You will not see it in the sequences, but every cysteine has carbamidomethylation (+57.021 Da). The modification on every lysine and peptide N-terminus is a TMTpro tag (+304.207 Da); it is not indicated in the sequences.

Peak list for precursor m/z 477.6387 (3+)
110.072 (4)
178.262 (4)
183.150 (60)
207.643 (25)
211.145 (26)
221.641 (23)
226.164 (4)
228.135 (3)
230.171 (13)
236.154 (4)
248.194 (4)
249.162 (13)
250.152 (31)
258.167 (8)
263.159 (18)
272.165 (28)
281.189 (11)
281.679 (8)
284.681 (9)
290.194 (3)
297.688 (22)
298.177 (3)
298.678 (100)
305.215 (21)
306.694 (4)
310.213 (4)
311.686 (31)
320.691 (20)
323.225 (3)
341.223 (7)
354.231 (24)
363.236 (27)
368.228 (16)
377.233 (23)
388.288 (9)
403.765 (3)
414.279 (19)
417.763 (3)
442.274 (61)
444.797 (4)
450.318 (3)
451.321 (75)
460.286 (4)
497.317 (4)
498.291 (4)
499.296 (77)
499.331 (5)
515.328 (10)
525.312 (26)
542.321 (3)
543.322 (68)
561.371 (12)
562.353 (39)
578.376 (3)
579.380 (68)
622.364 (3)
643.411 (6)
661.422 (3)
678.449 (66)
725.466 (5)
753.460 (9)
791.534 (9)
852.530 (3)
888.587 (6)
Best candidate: HTPVLQK, 45% / HPTLVQK, 20% / another sequence or form, 35%
Marked peaks (best match): 110.072 = immonium H, 221.641 = b1 2+, 226.164 = y1 2+, 263.159 = b2-H2O 2+, 272.165 = b2 2+, 281.679 = y2-NH3 2+, 290.194 = y2 2+, 298.177 = int(TPV), 305.215 = whole tag, 310.213 = int(PVL), 311.686 = b3-H2O 2+, 320.691 = b3 2+, 414.279 = a1, 417.763 = b5-H2O 2+, 442.274 = b1, 444.797 = y5 2+, 451.321 = y1, 515.328 = a2, 525.312 = b2-H2O, 543.322 = b2, 561.371 = y2-H2O, 562.353 = y2-NH3, 579.380 = y2, 622.364 = b3-H2O, 791.534 = y4, 852.530 = b5, 888.587 = y5

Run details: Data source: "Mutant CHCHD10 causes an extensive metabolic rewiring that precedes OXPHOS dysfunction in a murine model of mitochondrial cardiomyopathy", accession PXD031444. The biological material was derived from Mus musculus. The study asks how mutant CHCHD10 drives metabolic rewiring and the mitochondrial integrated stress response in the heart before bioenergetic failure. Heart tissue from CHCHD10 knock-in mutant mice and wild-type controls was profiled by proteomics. Sample details: material: heart. The peptides result from digestion with trypsin. Precursors were fragmented using HCD; instrument: Orbitrap Fusion Lumos.